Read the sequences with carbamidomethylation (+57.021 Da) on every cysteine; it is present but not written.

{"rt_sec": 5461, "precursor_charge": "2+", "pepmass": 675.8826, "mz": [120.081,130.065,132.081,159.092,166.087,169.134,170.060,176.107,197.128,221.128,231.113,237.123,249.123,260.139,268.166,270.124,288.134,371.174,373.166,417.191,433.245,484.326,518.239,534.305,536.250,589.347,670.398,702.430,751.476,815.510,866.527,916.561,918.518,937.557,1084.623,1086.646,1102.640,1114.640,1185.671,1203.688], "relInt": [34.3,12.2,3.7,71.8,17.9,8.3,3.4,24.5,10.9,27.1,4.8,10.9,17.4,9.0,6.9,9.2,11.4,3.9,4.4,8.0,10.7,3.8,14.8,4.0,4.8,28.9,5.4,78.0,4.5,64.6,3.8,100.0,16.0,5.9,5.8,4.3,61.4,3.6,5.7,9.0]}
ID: FTWTILRPVAF
Reliability: 99%
Molecular formula: C68H99N15O14
Theoretical neutral mass: 1349.7496 Da
Mass error: +0.8 ppm
Neutral mass: 1349.751 Da
Cleavage: one end was not made by the enzyme
Residues whose order the peaks leave open: P8-V9
Peak assignments: 120.08: imm(F) | 159.09: imm(W) | 166.09: y1 | 169.13: int(PV-CO) | 197.13: int(PV) | 221.13: a2 | 231.11: b2-H2O | 237.12: y2 | 249.12: b2 | 260.14: int(TW-CO) | 268.17: int(PVA) | 270.12: int(TW-H2O) | 288.13: int(TW) | 417.19: b3-H2O | 433.25: y4 | 484.33: int(TILR) | 518.24: b4-H2O | 536.25: b4 | 589.35: y5 | 702.43: y6 | 815.51: y7 | 916.56: y8 | 918.52: b7 | 1084.62: y9-H2O | 1086.65: a9 | 1102.64: y9 | 1114.64: b9 | 1185.67: b10 | 1203.69: y10

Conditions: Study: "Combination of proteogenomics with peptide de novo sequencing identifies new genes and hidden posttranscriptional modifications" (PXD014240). Source organism: Sordaria macrospora. Recorded for this sample: strain: R19027 (wild type); genotype: wild type; genome: PRJNA391581; material: mycelium; time: 7 days; medium: BMM liquid medium; method: trypsin digestion, pH 8. Digested with trypsin.